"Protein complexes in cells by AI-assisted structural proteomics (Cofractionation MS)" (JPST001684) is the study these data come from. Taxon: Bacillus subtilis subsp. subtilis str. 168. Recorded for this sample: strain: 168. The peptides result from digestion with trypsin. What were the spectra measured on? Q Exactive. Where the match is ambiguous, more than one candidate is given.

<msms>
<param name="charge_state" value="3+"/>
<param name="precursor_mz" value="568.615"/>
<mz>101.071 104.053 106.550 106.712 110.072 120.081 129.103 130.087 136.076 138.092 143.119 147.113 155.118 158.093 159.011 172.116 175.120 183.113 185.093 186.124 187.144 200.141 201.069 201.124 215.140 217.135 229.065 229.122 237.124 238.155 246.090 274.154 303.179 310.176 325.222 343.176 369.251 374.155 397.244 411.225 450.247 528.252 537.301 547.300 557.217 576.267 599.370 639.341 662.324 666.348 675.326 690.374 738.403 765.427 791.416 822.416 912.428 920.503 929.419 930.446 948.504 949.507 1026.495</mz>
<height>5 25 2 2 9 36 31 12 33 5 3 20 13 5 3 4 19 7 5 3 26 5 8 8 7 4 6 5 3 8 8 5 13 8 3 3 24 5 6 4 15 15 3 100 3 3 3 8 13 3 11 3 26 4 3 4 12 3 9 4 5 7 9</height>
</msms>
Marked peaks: 101.071 (Imm-Q); 104.053 (Imm-M); 120.081 (Imm-F); 158.093 (y1-NH3); 175.120 (y1); 229.065 (b2-NH3); 246.090 (b2); 274.154 (y5²⁺); 303.179 (y3); 374.155 (b3); 450.247 (y4); 547.300 (y5); 662.324 (y6); 929.419 (b8)
Leading candidate: MNQLRDNGIDPFGAR
Certainty: 0.99
Mods: none; Calculated mass: 1702.8209 Da; Matched intensity: 40%; Cleavages seen: 8 of 14; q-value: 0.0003; Neutral mass: 1702.823 Da; Order not fixed by the main ion series: M1-N2, L4-G8, G13-A14